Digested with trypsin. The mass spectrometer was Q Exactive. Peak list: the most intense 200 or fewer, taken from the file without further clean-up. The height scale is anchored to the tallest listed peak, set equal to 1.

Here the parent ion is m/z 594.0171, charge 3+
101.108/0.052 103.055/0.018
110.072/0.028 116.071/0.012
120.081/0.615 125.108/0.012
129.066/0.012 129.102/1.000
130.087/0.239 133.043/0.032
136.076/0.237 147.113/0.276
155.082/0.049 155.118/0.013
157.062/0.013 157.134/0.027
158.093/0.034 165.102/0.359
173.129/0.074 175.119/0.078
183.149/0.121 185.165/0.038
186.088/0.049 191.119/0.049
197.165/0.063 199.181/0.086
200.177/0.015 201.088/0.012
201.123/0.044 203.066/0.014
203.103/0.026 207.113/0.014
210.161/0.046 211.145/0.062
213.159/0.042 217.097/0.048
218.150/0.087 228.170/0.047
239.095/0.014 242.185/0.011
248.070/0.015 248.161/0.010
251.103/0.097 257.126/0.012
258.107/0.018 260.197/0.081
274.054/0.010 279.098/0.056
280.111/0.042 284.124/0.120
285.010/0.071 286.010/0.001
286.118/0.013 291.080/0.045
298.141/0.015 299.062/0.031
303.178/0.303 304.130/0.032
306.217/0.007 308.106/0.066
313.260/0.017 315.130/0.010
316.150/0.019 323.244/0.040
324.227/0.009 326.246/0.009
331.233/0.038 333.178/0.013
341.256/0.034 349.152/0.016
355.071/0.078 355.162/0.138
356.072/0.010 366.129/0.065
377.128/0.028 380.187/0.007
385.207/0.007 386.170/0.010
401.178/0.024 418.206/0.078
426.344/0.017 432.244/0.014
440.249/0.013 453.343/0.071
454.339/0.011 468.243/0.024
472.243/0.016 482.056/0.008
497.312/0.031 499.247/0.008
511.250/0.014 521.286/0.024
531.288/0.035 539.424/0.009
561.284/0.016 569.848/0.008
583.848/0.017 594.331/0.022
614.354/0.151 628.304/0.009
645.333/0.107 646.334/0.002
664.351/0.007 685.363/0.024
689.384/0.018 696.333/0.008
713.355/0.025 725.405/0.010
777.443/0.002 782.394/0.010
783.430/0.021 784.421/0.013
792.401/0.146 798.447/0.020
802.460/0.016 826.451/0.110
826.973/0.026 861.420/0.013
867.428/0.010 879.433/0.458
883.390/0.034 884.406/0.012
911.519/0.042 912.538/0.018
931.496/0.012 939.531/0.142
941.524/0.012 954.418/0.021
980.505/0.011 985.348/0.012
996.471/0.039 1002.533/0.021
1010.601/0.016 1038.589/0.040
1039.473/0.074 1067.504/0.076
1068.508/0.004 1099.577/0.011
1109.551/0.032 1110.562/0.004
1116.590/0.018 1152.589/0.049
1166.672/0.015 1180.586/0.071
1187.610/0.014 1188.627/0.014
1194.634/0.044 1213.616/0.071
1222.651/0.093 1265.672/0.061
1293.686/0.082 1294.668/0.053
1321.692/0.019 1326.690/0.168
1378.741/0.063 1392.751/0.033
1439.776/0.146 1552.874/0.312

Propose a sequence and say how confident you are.
KVIIIGDRDGVPGEAIK
Confidence: very strong

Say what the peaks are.
  101.108 a1
  129.102 y1-H2O
  130.087 y1-NH3
  147.113 y1
  200.177 a2
  210.161 b2-H2O
  211.145 b2-NH3
  228.170 b2
  242.185 y2-H2O
  258.107 internal GEA
  260.197 y2
  284.124 internal PGE
  313.260 a3
  323.244 b3-H2O
  324.227 b3-NH3
  326.246 internal VII
  331.233 y3
  341.256 b3
  355.162 internal PGEA
  426.344 a4
  454.339 b4
  468.243 internal PGEAI
  521.286 y10(2+)
  583.848 b11(2+)
  614.354 y6
  725.405 b14(2+)
  1010.601 b9
  1166.672 b11
  1213.616 y12
  1326.690 y13
  1439.776 y14
  1552.874 y15
Probably co-isolated: LSDYLANAEIKEVDAK, 3+, precursor 593.65. Ions: b2 201.123, y2 218.150, b3 316.150, y3 333.178, y4 432.244, y5 561.284, y6 689.384, y10 1116.590